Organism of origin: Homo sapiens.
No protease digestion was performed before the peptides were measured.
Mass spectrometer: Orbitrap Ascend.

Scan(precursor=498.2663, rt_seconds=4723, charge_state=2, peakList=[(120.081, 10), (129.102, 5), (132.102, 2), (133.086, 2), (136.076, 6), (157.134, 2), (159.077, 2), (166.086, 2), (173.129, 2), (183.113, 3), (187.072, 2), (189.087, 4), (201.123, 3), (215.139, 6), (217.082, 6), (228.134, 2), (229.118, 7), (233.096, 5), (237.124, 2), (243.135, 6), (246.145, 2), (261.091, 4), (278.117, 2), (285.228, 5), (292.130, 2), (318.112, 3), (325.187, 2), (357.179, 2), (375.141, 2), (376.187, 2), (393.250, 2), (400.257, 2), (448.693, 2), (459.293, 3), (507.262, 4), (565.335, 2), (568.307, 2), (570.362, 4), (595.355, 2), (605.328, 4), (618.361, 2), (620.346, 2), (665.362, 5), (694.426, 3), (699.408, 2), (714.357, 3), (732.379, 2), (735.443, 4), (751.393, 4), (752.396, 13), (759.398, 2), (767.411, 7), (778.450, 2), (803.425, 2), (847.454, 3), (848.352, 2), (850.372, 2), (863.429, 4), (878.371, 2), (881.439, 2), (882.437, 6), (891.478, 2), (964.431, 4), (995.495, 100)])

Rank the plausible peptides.
1. IDFLTKQM (0.99)

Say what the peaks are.
120.081 imm. F | 201.123 a2 | 229.118 b2 | 261.091 y2-NH3 | 278.117 y2 | 376.187 b3 | 507.262 y4 | 620.346 y5 | 767.411 y6 | 882.437 y7